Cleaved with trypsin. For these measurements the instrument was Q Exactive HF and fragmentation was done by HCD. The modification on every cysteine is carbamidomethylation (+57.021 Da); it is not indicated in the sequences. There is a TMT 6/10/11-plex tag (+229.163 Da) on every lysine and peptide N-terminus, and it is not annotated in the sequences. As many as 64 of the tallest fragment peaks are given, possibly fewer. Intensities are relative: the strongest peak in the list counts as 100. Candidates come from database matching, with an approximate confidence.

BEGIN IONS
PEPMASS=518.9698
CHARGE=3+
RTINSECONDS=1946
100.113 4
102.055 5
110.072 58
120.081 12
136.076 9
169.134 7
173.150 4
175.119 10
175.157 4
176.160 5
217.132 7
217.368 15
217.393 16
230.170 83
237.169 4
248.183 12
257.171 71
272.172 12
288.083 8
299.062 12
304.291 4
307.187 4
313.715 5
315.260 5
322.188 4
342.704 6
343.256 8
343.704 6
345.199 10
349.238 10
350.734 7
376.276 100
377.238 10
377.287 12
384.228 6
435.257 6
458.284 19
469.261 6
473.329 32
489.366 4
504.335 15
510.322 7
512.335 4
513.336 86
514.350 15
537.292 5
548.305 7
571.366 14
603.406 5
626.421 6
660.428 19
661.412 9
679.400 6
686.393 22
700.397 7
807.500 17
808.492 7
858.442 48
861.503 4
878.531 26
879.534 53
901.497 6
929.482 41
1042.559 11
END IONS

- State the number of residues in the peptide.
  A total of 10 residues.

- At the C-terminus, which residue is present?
  The residue is lysine (K).

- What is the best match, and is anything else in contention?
  DIIN[+0.9840]GDAIHK
Conf.: confident

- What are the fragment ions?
  immonium H at 110.072; tag ion at 230.170; y2++ at 257.171; internal N[+0.9840]GD at 288.083; y3++ at 313.715; internal AIH at 322.188; b1 at 345.199; y1 at 376.276; y6++ at 435.257; b2 at 458.284; y2 at 513.336; b3 at 571.366; y3 at 626.421; b4 at 686.393; b6 at 858.442; b7 at 929.482; b8 at 1042.559

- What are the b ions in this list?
  b1, b2, b3, b4, b6, b7 and b8.

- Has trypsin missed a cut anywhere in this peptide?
  No site was missed.